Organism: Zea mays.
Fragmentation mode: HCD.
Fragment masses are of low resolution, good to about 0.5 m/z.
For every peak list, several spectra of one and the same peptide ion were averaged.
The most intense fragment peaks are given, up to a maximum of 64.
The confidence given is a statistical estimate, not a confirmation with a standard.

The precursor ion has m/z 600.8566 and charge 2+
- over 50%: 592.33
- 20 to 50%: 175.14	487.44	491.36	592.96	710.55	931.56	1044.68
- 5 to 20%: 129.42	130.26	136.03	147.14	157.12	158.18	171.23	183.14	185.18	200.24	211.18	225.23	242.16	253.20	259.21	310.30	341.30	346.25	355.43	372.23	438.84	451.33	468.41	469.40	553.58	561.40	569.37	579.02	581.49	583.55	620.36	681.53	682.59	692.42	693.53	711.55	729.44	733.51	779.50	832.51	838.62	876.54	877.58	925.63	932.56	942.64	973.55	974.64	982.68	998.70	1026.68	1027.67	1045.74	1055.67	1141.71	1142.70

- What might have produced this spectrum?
  RLVVIEQSTR, almost certain

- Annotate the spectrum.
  {"157.12": "y1-H2O", "175.14": "y1", "242.16": "a2", "253.20": "b2-NH3", "259.21": "y2-NH3", "341.30": "a3", "346.25": "y3-NH3", "451.33": "b4-NH3", "468.41": "b4", "491.36": "y4", "553.58": "a5", "581.49": "b5", "592.33": "p-H2O(2+)", "620.36": "y5", "692.42": "b6-H2O", "693.53": "b6-NH3", "710.55": "b6", "711.55": "b6 13C", "733.51": "y6", "832.51": "y7", "838.62": "b7", "925.63": "b8", "931.56": "y8", "932.56": "y8 13C", "998.70": "a9", "1026.68": "b9", "1027.67": "y9-NH3", "1044.68": "y9", "1045.74": "y9 13C"}

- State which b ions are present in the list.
  b4, b5, b6, b7, b8 and b9.

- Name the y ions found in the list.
  y1, y4, y5, y6, y7, y8 and y9.

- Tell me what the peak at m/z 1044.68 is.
  m/z 1044.68 is y9: the last 9 residues (LVVIEQSTR), charge 1+.